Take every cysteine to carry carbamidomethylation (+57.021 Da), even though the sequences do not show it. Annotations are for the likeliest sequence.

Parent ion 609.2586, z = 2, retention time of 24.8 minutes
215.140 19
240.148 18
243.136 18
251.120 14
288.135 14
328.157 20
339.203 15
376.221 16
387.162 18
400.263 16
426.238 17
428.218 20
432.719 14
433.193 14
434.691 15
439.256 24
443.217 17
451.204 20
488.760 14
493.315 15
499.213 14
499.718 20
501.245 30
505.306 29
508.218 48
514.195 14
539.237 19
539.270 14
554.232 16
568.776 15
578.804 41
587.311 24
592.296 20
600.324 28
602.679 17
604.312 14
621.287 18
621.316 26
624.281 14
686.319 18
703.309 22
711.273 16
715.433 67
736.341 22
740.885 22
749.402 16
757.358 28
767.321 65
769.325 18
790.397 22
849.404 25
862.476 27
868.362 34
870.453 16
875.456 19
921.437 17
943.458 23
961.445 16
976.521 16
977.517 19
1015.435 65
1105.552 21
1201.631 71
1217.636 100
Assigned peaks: [(433.19, "b(4)-H2O+"), (434.69, "y(7)++"), (451.20, "b(4)+"), (499.21, "y(8)-H2O++"), (508.22, "y(8)++"), (711.27, "b(6)-H2O+"), (767.32, "y(6)+"), (868.36, "y(7)+"), (1015.44, "y(8)+")]
Possible sequences:
  AMFTMM[+15.9949]NEAR (70%)
  AMFTM[+15.9949]MNEAR (20%)
Protein: 3-methylmercaptopropionyl-CoA dehydrogenase (BruAb2_0437, Q578S3)
Residues: 287-296

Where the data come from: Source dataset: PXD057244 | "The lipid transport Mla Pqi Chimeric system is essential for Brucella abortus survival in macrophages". Source organism: Brucella abortus. Sample conditions: material: cell lysate; extract: Strep-tag affinity pull-down of MpcA (MagStrep XT beads). Protease: trypsin. The measurements were made on timsTOF Pro.